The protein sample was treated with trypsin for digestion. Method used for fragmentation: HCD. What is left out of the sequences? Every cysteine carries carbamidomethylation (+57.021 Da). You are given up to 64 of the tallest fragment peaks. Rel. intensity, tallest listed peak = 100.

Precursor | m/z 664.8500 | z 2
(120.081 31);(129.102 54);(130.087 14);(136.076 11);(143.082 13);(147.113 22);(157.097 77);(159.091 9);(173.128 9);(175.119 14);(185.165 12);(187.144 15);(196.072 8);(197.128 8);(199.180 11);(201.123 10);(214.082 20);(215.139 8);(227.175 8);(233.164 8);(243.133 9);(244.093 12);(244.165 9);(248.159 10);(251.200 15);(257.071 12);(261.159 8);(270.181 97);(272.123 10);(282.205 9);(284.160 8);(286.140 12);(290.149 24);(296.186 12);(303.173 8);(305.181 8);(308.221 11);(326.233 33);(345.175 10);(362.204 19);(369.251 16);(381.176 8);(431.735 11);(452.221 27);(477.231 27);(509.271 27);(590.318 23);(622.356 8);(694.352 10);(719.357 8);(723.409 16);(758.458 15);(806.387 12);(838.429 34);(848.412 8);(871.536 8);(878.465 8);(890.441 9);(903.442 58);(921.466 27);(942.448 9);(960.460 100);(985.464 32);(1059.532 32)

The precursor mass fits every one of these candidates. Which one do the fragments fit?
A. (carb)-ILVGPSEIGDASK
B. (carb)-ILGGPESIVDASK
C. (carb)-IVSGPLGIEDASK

A.

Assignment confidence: near certain, 98%
Matched peaks: 960.46 is y(10) | 270.18 is b(2) | 157.10 is b(1) | 903.44 is y(9) | 129.10 is a(1) | 1059.53 is y(11) | 452.22 is y(9)²⁺ | 477.23 is y(5) | 590.32 is y(6) | 147.11 is y(1) | 369.25 is b(3) | 130.09 is y(1)-NH3 | 806.39 is y(8) | 286.14 is IGD internal | 244.09 is GDA internal | 942.45 is y(10)-H2O | 243.13 is EI internal | 719.36 is y(7) | 305.18 is y(3) | 215.14 is EI-CO internal